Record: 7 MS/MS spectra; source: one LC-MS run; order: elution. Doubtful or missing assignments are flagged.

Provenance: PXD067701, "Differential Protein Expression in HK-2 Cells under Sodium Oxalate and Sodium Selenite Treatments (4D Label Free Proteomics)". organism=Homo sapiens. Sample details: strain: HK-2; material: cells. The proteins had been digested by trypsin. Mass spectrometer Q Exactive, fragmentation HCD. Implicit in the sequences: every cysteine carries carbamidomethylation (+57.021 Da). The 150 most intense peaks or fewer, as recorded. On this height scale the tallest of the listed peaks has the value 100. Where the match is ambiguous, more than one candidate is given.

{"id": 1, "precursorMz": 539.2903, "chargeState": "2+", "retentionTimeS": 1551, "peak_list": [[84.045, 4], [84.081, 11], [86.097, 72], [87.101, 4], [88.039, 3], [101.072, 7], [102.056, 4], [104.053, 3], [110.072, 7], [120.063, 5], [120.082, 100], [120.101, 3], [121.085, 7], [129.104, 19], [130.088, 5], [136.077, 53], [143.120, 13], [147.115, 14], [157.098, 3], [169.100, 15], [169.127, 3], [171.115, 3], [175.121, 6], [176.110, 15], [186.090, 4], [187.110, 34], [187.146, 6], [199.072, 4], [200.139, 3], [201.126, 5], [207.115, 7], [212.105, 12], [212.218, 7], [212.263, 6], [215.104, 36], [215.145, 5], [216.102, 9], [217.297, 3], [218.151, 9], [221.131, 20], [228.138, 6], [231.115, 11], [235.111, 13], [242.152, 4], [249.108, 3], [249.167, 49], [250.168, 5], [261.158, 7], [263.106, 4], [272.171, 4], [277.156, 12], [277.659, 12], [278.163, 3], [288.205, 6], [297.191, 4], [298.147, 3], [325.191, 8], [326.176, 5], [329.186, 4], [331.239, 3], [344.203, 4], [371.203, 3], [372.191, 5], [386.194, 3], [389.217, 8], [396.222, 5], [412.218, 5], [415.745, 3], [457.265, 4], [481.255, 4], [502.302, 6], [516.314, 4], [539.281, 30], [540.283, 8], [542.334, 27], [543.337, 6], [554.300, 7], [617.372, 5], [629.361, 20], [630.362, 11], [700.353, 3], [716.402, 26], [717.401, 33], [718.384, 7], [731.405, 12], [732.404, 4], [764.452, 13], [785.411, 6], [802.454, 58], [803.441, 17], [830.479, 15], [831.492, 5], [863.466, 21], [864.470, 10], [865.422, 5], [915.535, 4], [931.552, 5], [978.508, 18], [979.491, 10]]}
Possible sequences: {"VDFSSPNIAK": 0.99}
Mods: none
Precursor error: +14.7 ppm
Explained intensity: 41%
From protein: Arginine--tRNA ligase, cytoplasmic (RARS1, P54136)
Protein's organism: Homo sapiens
Order not fixed by the main ion series: P6-N7
Labelled peaks: 84.081 (imm. K-NH3), 86.097 (imm. L/I), 87.101 (imm. L/I M+1), 88.039 (imm. D), 120.082 (imm. F), 121.085 (imm. F M+1), 129.104 (y1-H2O+), 130.088 (y1-NH3+), 147.115 (y1+), 187.110 (a2+), 200.139 (y2-H2O+), 201.126 (y2-NH3+), 215.104 (b2+), 218.151 (y2+), 325.191 (internal-PNI), 331.239 (y3+), 542.334 (y5+), 543.337 (y5+ M+1), 629.361 (y6+), 630.362 (y6+ M+1), 716.402 (y7+), 863.466 (y8+), 864.470 (y8+ M+1), 978.508 (y9+)

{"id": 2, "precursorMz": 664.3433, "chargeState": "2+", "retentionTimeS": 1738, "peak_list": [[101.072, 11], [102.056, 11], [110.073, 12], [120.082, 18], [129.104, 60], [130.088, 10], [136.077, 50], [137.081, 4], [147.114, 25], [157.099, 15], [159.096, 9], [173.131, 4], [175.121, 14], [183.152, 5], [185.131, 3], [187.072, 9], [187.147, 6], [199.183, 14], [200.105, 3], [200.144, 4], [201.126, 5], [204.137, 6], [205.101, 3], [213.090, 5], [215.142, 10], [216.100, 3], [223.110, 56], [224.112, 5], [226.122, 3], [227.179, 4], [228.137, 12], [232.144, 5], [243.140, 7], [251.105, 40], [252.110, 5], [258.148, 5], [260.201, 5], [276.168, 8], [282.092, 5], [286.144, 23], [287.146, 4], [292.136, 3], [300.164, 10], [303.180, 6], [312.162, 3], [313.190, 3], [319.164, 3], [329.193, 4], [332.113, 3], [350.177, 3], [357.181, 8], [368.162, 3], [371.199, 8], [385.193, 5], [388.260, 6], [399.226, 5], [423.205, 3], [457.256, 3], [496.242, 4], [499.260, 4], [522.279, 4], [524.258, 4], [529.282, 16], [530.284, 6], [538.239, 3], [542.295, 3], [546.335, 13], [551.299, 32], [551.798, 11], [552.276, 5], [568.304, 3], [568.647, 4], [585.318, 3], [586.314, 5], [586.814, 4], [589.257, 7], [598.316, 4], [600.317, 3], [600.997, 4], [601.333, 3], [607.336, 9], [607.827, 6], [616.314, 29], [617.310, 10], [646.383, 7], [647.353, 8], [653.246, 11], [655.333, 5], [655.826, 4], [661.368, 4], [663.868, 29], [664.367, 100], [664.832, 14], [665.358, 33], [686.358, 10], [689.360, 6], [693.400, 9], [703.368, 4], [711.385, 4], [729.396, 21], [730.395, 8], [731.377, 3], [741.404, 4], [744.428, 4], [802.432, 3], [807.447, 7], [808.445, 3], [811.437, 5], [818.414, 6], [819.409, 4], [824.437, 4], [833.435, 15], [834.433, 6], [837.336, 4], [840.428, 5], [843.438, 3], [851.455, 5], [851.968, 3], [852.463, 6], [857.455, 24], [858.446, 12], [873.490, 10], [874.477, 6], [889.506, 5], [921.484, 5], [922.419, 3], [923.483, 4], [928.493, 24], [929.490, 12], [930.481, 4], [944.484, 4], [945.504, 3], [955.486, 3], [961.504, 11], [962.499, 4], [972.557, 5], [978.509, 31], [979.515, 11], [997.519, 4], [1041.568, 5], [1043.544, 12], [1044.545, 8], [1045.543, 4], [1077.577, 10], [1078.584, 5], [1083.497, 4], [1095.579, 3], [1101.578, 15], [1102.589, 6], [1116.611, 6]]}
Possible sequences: {"SYVGNNFGTGALK": 0.99}
Mods: none
Precursor error: +11.5 ppm
Explained intensity: 28%
From protein: DNA-directed RNA polymerase I subunit RPA49 (POLR1E, Q9GZS1)
Protein's organism: Homo sapiens
Order not fixed by the main ion series: S1-Y2, G8-T9, G10-A11
Labelled peaks: 120.082 (imm. F), 129.104 (y1-H2O+), 130.088 (y1-NH3+), 136.077 (imm. Y), 137.081 (imm. Y M+1), 147.114 (y1+), 216.100 (internal-GTG), 223.110 (a2+), 224.112 (a2+ M+1), 251.105 (b2+), 252.110 (b2+ M+1), 260.201 (y2+), 350.177 (b3+), 388.260 (y4+), 546.335 (y6+), 655.333 (prec-H2O++), 655.826 (prec-NH3++), 693.400 (y7+), 807.447 (y8+), 808.445 (y8+ M+1), 921.484 (y9+), 922.419 (b9-H2O+), 978.509 (y10+), 979.515 (y10+ M+1), 1077.577 (y11+), 1078.584 (y11+ M+1)

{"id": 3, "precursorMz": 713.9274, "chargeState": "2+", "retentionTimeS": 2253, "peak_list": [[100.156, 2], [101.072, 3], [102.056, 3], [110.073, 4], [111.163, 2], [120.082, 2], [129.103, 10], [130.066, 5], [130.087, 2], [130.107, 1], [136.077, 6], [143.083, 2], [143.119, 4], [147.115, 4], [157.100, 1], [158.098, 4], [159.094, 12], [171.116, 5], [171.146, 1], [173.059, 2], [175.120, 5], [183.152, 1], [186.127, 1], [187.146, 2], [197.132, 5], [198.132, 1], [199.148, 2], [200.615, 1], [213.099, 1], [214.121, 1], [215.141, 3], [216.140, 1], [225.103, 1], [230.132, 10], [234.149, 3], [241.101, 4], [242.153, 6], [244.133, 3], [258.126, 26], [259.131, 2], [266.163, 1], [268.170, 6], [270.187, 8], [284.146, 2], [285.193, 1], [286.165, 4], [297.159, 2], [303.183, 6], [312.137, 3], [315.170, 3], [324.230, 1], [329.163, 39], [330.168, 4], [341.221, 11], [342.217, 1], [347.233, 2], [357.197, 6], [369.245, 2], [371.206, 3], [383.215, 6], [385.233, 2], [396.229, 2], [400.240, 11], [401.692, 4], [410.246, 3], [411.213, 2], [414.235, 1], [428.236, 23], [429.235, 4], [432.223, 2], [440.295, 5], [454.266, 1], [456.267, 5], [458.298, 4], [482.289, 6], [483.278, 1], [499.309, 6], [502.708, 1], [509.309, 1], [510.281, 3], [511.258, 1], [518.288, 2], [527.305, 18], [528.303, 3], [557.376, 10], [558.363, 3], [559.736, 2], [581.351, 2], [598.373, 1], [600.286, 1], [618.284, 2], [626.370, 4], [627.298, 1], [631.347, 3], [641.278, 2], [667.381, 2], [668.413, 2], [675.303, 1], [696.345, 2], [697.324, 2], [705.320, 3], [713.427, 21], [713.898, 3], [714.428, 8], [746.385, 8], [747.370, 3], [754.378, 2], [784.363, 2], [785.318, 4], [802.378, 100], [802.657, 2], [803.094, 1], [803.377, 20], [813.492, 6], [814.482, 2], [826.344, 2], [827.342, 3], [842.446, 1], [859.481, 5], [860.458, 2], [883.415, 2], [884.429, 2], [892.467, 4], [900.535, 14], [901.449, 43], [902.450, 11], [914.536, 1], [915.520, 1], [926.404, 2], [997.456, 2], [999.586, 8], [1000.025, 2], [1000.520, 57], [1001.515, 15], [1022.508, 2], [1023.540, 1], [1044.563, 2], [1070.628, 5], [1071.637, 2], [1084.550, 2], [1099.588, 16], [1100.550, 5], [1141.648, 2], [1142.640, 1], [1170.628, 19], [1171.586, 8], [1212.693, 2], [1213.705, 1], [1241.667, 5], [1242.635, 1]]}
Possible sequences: {"LTAAAVSGAQPILSK": 0.90}
Mods: none
Precursor error: +14.8 ppm
Explained intensity: 14%
From protein: Perilipin-3 (PLIN3, O60664)
Protein's organism: Homo sapiens
Order not fixed by the main ion series: L1-T2, G8-Q10, P11-I12
Labelled peaks: 101.072 (imm. Q), 129.103 (y1-H2O+), 130.087 (y1-NH3+), 130.107 (y1-H2O+ M+1), 147.115 (y1+), 187.146 (a2+), 197.132 (b2-H2O+), 215.141 (b2+), 216.140 (y2-H2O+), 234.149 (y2+), 268.170 (b3-H2O+), 347.233 (y3+), 410.246 (b5-H2O+), 509.309 (b6-H2O+), 527.305 (y11-NH3++), 557.376 (y5+), 668.413 (y6-NH3+), 813.492 (y8+), 900.535 (y9+), 999.586 (y10+), 1070.628 (y11+), 1071.637 (y11+ M+1), 1141.648 (y12+), 1212.693 (y13+), 1213.705 (y13+ M+1)

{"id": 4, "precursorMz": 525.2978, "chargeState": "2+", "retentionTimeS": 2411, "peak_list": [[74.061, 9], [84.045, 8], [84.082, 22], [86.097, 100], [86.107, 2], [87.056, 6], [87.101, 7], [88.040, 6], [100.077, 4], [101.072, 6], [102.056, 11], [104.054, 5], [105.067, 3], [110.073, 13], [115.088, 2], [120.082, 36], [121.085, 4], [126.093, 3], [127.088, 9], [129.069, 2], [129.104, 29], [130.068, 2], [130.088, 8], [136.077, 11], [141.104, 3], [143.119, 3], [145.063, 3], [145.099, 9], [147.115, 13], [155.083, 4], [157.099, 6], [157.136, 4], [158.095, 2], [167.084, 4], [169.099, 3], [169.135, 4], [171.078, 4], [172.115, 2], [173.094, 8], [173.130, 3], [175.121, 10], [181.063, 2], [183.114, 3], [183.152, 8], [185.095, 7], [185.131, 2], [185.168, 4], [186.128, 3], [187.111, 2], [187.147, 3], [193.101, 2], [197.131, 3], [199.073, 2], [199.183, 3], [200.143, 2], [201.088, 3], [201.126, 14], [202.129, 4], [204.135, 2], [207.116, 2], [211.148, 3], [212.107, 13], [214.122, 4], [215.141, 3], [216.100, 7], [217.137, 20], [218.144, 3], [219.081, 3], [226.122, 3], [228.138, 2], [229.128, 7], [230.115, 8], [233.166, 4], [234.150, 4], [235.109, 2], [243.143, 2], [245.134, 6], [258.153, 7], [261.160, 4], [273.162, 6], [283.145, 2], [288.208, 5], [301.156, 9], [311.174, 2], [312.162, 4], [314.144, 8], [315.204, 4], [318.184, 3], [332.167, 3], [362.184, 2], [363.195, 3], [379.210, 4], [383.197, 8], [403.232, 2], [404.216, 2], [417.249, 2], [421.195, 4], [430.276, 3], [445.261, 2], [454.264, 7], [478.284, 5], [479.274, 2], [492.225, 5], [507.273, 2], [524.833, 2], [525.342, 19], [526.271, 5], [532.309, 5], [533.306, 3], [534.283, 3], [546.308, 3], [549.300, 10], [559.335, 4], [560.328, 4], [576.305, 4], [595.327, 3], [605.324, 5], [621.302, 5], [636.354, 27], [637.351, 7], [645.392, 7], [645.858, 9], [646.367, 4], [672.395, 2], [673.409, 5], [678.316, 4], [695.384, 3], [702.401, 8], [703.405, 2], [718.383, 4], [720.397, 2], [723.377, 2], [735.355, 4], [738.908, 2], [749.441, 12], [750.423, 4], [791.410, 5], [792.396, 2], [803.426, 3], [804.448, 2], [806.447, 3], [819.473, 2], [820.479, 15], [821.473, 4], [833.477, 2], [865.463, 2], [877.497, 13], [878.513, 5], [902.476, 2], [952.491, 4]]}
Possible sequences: {"ATGAISAVFGR": 0.99}
Mods: none
Precursor error: +13.8 ppm
Explained intensity: 33%
From protein: Transformation/transcription domain-associated protein (TRRAP, Q9Y4A5)
Protein's organism: Homo sapiens
Order not fixed by the main ion series: A1-T2, S6-A7, F9-G10
Labelled peaks: 74.061 (imm. T), 86.097 (imm. L/I), 87.101 (imm. L/I M+1), 120.082 (imm. F), 121.085 (imm. F M+1), 145.099 (a2+), 155.083 (b2-H2O+), 158.095 (y1-NH3+), 173.094 (b2+), 175.121 (y1+), 212.107 (b3-H2O+), 230.115 (b3+), 283.145 (b4-H2O+), 301.156 (b4+), 318.184 (internal-AVF), 362.184 (y3-NH3+), 379.210 (y3+), 478.284 (y4+), 636.354 (y6+), 749.441 (y7+), 820.479 (y8+), 877.497 (y9+)

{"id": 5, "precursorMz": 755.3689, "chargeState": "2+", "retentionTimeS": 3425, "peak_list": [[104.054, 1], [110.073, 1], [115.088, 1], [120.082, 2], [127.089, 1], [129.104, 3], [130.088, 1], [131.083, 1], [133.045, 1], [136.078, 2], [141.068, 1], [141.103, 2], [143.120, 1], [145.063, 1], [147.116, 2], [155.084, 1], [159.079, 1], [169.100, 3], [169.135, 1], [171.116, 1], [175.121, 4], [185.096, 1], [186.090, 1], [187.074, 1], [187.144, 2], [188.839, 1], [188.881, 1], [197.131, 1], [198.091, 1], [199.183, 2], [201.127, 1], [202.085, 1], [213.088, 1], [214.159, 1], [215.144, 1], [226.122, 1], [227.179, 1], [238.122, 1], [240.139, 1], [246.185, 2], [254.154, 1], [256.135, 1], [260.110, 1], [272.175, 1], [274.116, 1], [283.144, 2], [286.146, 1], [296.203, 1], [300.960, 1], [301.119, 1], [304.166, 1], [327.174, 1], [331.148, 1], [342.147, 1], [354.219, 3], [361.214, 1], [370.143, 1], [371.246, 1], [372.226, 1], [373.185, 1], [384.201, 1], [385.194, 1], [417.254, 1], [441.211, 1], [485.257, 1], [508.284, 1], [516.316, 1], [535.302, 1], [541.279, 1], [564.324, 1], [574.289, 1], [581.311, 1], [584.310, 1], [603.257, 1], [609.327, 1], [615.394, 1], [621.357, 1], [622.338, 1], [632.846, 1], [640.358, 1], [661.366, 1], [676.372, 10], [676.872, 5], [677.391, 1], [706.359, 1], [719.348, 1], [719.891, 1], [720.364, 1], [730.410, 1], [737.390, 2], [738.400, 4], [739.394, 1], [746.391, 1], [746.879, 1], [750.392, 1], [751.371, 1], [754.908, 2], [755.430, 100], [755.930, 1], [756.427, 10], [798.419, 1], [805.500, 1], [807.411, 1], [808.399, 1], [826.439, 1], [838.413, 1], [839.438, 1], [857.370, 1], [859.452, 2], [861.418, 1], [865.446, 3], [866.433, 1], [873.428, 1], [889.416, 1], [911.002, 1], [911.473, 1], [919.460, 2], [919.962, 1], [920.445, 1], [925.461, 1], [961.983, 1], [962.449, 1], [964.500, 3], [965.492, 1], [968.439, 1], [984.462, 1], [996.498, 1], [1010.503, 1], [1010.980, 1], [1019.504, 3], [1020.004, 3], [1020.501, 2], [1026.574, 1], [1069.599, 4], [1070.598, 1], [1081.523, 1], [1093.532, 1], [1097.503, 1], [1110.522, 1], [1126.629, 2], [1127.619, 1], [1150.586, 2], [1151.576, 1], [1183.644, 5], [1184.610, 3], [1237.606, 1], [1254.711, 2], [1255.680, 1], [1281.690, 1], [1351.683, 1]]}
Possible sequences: {"ASGGSGEVDELFDVK": 0.90}
Mods: none
Precursor error: +15.7 ppm
Explained intensity: 9%
From protein: Coatomer subunit epsilon (COPE, O14579)
Protein's organism: Homo sapiens
Order not fixed by the main ion series: A1-S2
Labelled peaks: 120.082 (imm. F), 129.104 (y1-H2O+), 130.088 (y1-NH3+), 131.083 (a2+), 141.068 (b2-H2O+), 147.116 (y1+), 159.079 (b2+), 198.091 (b3-H2O+), 246.185 (y2+), 342.147 (b5-H2O+), 361.214 (y3+), 508.284 (y4+), 621.357 (y5+), 750.392 (y6+), 865.446 (y7+), 964.500 (y8+), 1093.532 (y9+), 1150.586 (y10+), 1237.606 (y11+), 1351.683 (y13+)

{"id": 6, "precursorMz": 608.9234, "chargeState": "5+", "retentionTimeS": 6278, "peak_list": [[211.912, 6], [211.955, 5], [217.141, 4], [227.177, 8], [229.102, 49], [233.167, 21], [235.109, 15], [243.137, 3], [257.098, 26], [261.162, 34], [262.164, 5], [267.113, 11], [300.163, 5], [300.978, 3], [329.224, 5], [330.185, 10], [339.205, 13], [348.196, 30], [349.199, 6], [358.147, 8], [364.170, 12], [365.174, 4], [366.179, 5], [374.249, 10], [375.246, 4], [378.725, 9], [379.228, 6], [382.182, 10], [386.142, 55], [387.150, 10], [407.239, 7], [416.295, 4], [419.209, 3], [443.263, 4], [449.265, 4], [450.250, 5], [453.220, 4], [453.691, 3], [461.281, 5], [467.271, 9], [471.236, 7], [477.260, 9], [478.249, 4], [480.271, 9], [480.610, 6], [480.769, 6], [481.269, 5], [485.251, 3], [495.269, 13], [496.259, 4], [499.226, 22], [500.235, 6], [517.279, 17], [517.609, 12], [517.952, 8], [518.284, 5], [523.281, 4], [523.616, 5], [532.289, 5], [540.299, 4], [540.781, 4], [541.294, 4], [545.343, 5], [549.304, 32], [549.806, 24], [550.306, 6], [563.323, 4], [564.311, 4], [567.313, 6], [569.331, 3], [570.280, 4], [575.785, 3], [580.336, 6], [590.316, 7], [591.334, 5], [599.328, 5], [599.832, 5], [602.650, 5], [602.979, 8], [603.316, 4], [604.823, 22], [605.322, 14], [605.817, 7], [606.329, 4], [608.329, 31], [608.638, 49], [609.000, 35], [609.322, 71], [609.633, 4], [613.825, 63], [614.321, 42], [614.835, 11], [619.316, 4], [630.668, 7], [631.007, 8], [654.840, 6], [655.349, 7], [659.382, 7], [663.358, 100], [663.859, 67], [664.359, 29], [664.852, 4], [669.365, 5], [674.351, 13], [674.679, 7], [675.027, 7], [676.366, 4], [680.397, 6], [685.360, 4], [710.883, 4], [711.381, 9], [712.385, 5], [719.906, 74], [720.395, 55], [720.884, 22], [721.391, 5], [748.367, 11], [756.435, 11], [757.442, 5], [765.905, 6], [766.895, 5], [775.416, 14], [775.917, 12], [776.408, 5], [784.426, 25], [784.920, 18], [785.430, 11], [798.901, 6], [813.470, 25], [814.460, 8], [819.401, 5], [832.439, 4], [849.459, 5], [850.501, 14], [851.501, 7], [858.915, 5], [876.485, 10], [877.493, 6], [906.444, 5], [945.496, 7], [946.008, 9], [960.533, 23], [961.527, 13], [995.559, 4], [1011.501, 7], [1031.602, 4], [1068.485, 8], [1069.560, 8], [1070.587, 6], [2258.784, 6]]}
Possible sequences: unassigned

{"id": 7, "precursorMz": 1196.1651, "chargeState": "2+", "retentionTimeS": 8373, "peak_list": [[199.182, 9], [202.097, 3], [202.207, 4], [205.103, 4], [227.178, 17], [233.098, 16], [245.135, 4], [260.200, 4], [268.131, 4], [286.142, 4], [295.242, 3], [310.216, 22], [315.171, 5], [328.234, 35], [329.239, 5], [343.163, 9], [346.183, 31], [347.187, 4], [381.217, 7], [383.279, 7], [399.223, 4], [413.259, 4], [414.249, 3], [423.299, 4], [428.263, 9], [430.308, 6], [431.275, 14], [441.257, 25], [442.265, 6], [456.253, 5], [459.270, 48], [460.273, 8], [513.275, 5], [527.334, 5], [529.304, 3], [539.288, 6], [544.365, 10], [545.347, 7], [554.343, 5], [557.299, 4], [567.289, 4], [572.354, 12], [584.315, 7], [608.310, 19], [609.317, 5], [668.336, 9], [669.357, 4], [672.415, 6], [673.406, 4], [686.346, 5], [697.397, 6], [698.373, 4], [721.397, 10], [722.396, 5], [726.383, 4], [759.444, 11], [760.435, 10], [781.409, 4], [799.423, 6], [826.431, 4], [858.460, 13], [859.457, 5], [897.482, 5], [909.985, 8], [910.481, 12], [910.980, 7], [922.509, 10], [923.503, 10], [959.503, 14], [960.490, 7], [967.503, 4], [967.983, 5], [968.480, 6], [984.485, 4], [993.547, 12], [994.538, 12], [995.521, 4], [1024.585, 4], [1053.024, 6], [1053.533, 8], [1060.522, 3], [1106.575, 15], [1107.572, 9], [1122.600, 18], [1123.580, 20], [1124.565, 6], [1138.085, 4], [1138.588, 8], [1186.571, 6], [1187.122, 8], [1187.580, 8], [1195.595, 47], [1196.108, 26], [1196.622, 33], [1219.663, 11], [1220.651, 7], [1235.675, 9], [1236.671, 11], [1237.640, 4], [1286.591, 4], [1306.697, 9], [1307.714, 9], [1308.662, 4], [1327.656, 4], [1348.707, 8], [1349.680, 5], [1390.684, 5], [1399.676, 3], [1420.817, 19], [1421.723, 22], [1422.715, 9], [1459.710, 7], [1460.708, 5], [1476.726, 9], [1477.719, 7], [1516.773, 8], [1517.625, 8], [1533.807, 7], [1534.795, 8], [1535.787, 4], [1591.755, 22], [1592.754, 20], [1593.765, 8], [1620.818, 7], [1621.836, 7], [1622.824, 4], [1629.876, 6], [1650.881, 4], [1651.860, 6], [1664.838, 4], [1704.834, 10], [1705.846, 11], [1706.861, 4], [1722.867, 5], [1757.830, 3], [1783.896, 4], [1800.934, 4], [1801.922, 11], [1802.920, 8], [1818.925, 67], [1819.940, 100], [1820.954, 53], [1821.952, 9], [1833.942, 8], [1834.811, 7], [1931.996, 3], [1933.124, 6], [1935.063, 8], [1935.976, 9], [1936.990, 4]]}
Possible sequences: {"IITMLPTSIN[Deamidated]AIEAYSGANGILK": 0.95}
Mods: deamidation on N10
Precursor error: +16.3 ppm
Explained intensity: 37%
From protein: 3-hydroxyisobutyrate dehydrogenase, mitochondrial (HIBADH, P31937)
Protein's organism: Homo sapiens
Order not fixed by the main ion series: T3-M4, P6-T7, G17-N19, G20-I21, L22-K23
Labelled peaks: 199.182 (a2+), 227.178 (b2+), 260.200 (y2+), 268.131 (internal-PTS-H2O), 286.142 (internal-PTS), 310.216 (b3-H2O+), 346.183 (internal-ITM), 347.187 (internal-ITM M+1), 430.308 (y4+), 431.275 (a4+), 441.257 (b4-H2O+), 459.270 (b4+), 460.273 (b4+ M+1), 527.334 (y5-NH3+), 554.343 (b5-H2O+), 572.354 (b5+), 672.415 (y7+), 759.444 (y8+), 910.481 (y18++), 910.980 (y18++ M+1), 922.509 (y9+), 993.547 (y10+), 1122.600 (y11+), 1235.675 (y12+), 1236.671 (y12+ M+1), 1306.697 (y13+), 1421.723 (y14+), 1422.715 (y14+ M+1), 1534.795 (y15+), 1535.787 (y15+ M+1), 1621.836 (y16+), 1801.922 (y18-H2O+), 1802.920 (y18-H2O+ M+1), 1819.940 (y18+), 1820.954 (y18+ M+1), 1821.952 (y18+ M+2)